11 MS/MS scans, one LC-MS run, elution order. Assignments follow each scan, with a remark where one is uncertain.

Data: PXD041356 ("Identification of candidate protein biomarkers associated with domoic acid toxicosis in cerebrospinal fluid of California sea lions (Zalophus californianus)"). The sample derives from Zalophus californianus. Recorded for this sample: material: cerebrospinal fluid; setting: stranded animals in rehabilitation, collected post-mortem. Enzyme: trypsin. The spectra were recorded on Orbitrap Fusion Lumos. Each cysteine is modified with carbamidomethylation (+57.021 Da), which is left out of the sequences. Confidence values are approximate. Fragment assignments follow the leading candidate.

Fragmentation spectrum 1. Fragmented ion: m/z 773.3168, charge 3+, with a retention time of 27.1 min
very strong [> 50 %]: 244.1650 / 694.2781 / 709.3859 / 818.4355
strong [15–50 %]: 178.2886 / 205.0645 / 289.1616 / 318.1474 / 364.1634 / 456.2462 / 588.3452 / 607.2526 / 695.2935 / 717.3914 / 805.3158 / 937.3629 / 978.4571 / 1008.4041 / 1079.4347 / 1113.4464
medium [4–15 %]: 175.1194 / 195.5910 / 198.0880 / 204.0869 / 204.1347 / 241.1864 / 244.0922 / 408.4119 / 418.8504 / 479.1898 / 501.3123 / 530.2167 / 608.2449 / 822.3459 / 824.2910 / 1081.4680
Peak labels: -
Candidates, best first: no peptide assigned

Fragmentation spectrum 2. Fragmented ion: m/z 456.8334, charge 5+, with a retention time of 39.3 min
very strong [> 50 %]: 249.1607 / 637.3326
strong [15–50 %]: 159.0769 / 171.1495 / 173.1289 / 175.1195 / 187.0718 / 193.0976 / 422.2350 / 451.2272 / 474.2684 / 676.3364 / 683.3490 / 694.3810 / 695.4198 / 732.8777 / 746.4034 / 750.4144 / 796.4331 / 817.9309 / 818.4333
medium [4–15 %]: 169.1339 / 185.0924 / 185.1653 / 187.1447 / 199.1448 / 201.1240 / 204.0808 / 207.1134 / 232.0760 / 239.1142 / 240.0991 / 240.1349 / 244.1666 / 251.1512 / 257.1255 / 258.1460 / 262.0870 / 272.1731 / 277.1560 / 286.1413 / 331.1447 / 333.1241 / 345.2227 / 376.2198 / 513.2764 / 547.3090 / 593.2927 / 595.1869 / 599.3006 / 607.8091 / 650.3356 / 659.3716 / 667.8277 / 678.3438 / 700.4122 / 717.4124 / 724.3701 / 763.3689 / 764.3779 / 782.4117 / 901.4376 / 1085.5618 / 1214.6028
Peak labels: -
Candidates, best first: no peptide assigned

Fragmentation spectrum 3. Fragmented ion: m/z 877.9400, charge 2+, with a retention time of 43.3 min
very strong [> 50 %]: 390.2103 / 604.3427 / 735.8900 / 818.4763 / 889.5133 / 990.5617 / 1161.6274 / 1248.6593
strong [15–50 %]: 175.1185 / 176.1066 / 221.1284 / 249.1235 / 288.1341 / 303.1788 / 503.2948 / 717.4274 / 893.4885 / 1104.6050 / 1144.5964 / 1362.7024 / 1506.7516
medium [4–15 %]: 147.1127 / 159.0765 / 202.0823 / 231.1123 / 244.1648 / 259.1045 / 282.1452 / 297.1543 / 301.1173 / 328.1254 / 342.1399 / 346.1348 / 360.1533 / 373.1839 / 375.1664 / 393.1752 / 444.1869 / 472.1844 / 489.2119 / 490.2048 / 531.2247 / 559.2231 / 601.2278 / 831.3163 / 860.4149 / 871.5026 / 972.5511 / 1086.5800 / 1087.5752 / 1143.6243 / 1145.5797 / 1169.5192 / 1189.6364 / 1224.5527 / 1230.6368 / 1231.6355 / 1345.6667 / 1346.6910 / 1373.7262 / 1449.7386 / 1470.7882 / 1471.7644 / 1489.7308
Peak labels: y8 at 1104.6050, y11 at 1506.7516, a2 at 221.1284, y1 at 175.1185, b2 at 249.1235, y2 at 303.1788, b2-H2O at 231.1123, y8-NH3 at 1087.5752, y11-NH3 at 1489.7308
Candidates, best first:
1) FTCELLKHIM[Oxidation]YQR | 0.45

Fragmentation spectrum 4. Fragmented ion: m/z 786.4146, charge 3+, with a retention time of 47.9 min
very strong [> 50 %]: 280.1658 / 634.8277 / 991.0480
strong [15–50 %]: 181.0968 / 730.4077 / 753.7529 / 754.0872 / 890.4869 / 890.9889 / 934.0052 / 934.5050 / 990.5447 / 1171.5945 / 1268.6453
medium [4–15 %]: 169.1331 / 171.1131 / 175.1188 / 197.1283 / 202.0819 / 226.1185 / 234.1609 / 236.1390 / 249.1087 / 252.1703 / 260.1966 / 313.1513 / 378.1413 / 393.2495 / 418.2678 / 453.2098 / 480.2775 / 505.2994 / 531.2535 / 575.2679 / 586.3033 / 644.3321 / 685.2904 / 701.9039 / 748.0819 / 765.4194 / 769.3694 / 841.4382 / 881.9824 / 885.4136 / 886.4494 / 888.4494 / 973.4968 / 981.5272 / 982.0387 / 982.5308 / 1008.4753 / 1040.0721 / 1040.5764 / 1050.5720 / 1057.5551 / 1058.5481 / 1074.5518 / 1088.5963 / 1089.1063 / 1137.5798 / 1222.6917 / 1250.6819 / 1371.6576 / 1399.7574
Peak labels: -
Candidates, best first: none found

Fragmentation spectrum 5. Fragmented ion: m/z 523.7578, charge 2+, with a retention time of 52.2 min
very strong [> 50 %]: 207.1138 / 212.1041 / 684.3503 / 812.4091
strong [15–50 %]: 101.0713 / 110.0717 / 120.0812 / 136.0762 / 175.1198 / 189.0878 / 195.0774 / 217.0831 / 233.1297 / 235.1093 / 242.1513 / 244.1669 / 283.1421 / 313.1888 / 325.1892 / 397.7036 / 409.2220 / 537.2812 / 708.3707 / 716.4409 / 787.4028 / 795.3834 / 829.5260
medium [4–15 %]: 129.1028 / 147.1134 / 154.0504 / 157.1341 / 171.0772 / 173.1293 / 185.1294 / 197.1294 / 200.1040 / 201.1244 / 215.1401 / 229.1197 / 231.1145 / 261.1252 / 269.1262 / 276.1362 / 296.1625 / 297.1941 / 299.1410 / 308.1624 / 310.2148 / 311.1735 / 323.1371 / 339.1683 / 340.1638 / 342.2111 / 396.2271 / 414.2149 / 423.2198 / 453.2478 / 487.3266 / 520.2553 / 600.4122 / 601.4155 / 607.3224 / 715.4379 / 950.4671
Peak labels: a2 at 207.1138, y5 at 684.3503, y6 at 812.4091, imm(F) at 120.0812, imm(Q) at 101.0713, y6-NH3 at 795.3834, y1 at 175.1198, y4 at 537.2812, y3 at 409.2220, y6-H2O 2+ at 397.7036, b2 at 235.1093, y4-NH3 at 520.2553
Candidates, best first:
1) SFQFQSFR | 0.90
PTMs: none
Calculated mass: 1045.4981 Da
Intensity explained: 37%
Bonds covered: 5 of 7
Protein: Ankyrin-1 (ANK1, A0A6J2DGM0)

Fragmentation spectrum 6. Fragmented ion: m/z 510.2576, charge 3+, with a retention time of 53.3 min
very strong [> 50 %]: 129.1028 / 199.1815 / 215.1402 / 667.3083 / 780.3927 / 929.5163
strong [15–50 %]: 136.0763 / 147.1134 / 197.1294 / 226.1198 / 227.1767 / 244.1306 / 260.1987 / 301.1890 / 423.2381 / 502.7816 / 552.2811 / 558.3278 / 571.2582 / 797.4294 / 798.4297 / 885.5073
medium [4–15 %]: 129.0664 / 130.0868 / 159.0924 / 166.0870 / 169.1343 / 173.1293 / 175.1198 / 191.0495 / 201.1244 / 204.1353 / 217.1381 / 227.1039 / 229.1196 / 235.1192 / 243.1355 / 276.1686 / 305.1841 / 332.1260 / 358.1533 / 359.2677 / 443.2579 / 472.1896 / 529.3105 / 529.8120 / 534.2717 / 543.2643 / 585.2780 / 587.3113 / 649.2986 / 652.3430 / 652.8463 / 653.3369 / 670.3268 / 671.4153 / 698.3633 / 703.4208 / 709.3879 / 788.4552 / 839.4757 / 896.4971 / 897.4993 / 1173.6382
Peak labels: y1-H2O at 129.1028, y8 at 929.5163, y1 at 147.1134, y2 at 260.1987, b10 2+ at 571.2582, y1-NH3 at 130.0868, y9 2+ M+1 at 529.8120, y9 2+ at 529.3105
Candidates, best first:
1) CSSHKENIQGQLK | 0.75

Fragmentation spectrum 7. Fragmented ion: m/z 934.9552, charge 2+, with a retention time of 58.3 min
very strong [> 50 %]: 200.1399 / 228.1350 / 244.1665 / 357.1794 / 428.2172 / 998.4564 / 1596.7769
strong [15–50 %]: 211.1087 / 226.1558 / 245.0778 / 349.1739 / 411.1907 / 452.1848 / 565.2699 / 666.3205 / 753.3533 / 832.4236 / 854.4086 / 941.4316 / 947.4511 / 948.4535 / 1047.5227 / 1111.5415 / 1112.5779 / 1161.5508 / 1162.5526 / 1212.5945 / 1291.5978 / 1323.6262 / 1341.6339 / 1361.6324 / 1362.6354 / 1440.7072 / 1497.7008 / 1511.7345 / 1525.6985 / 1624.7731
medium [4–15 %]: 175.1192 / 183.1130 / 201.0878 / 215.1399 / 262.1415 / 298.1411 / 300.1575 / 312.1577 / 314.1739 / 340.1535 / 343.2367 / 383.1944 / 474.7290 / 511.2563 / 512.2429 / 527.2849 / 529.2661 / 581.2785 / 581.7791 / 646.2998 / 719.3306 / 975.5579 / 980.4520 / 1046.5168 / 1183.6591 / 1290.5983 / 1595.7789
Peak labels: -
Candidates, best first: unidentified

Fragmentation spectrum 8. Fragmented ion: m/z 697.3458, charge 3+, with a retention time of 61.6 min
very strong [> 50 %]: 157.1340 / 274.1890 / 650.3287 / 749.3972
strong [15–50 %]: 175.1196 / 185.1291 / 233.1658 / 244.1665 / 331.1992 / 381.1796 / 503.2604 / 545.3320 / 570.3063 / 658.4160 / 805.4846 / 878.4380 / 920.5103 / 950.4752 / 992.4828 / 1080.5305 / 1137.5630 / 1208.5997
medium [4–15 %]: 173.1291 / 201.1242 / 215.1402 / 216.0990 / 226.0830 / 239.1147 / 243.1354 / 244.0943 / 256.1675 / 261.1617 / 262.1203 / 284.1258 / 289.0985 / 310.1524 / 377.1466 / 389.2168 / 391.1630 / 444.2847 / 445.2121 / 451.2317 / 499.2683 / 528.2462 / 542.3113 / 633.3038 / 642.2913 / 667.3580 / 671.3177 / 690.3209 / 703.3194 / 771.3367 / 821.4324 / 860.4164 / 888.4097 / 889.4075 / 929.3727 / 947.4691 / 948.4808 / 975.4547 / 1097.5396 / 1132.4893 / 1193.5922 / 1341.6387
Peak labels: -
Candidates, best first: no peptide assigned

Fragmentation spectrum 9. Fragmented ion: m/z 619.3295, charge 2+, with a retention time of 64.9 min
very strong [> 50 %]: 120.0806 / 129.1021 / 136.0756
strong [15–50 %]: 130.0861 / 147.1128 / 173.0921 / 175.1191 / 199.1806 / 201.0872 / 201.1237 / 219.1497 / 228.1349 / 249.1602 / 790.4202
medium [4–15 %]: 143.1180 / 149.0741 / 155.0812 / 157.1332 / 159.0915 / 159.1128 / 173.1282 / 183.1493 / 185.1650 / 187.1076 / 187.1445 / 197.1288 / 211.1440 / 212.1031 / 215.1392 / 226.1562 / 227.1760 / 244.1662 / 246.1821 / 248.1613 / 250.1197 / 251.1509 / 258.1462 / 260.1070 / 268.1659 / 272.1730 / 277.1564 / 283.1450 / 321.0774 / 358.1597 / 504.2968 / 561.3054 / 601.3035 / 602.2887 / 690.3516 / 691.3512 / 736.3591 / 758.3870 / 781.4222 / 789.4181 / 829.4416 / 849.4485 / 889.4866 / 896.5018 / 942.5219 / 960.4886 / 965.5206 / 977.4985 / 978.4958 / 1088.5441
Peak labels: -
Candidates, best first: unidentified

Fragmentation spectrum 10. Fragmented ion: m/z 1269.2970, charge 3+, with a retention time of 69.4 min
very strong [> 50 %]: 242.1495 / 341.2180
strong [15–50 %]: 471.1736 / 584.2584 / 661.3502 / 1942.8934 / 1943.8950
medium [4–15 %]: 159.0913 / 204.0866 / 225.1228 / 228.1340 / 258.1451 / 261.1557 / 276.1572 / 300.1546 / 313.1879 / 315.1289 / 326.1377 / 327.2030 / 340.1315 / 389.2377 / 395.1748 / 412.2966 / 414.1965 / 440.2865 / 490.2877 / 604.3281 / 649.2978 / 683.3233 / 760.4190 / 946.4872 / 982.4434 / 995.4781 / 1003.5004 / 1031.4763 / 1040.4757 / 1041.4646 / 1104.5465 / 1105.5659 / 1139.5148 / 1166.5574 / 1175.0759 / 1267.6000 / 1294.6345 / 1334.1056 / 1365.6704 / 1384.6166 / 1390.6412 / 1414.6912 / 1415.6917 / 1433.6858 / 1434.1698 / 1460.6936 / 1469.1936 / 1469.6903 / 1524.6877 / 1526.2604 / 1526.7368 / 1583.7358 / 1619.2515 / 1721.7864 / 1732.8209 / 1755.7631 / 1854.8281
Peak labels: -
Candidates, best first: unknown
Part of the spectrum fits: LQVVQADIASIDSDAVVHPTNTDFYTGGEVGNTLEK (3+, m/z 1268.63): b2 at 242.1495, y2 at 276.1572, b3 at 341.2180, y3 at 389.2377, b4 at 440.2865, y4 at 490.2877, y5 at 604.3281, y6 at 661.3502, y7 at 760.4190, y9 at 946.4872, y10 at 1003.5004, y11 at 1104.5465, y13 at 1414.6912, y18 at 1942.8934

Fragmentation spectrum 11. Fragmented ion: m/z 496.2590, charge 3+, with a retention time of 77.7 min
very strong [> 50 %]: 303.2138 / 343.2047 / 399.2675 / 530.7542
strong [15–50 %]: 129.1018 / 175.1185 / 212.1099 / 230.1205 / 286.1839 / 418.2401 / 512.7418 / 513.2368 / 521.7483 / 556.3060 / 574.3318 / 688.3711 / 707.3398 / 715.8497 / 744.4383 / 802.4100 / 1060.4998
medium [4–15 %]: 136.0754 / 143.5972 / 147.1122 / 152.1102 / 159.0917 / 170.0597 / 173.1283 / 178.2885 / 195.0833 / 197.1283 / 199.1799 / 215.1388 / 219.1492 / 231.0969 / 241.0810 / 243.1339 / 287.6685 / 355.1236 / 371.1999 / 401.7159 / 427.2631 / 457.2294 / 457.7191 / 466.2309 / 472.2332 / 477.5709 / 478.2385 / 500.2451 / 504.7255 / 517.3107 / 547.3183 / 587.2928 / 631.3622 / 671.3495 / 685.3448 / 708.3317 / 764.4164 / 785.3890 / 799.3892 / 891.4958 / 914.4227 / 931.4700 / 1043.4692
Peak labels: -
Candidates, best first: unidentified